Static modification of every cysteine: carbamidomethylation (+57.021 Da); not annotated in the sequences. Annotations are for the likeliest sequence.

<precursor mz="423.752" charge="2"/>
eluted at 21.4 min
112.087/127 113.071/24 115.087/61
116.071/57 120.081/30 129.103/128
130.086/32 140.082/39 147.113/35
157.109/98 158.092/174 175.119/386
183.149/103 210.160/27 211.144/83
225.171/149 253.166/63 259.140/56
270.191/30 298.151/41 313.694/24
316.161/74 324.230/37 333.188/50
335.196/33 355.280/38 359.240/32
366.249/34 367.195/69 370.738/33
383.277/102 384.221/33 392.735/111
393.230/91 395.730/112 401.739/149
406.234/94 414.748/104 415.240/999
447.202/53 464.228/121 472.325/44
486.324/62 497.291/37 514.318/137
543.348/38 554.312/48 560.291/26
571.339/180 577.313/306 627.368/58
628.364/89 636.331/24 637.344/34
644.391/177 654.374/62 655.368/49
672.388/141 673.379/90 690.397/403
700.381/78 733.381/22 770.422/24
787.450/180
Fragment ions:
imm R-NH3	112.087
y1-H2O	157.109
y1-NH3	158.092
y1	175.119
b2-NH3	253.166
y2-NH3	259.140
b2	270.191
y3-NH3	316.161
y3	333.188
a3	355.280
b3-NH3	366.249
b3	383.277
precursor-H2O^2	414.748
precursor-NH3^2	415.240
y4-NH3	447.202
y4	464.228
a4	486.324
b4-NH3	497.291
b4	514.318
b5-NH3	554.312
y5-NH3	560.291
b5	571.339
y5	577.313
a6	644.391
b6-H2O	654.374
b6	672.388
y6	690.397
Peptide call: RLLMGTR - very strong, 99%
Mods: none
Chemical formula: C35H67N13O9S
Explained intensity: 63%
Bond coverage: 6 of 6
Neutral mass: 845.489 Da
Residues whose order the peaks leave open: none

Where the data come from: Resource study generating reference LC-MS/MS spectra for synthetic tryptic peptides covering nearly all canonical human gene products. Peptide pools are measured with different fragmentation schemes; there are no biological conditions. Sample conditions: run type: standard. Fragmentation = HCD. The peptides are synthetic standards.